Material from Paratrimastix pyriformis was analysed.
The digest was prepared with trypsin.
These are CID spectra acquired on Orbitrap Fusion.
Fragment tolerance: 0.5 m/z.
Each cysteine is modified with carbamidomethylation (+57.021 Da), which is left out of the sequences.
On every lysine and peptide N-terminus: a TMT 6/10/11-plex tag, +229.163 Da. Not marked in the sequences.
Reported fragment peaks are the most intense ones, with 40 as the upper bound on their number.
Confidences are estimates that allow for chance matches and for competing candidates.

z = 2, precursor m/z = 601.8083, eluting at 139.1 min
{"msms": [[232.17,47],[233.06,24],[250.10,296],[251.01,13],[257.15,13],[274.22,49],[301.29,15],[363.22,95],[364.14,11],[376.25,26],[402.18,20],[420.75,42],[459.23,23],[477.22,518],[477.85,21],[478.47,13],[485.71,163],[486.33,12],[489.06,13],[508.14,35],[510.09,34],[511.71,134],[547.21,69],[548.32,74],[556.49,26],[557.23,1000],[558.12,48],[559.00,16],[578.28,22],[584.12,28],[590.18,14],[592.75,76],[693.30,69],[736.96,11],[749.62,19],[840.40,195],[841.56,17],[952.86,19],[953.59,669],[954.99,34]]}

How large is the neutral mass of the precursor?
(m/z − 1.00728) × 2 = 1201.602 Da.

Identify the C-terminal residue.
A = alanine.

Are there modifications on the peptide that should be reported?
No modification to report.

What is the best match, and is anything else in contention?
ATGFSFLCA
Estimated probability: 99%

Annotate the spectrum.
| m/z | ion |
|---|---|
| 250.10 | y2 |
| 363.22 | y3 |
| 510.09 | y4 |
| 402.18 | b2 |
| 459.23 | b3 |
| 693.30 | b5 |
| 840.40 | b6 |
| 953.59 | b7 |
| 232.17 | y2-H2O |
| 578.28 | a4 |
| 592.75 | precursor-H2O 2+ |
| 364.14 | y3 13C |
| 841.56 | b6 13C |

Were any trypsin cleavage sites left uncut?
It has none.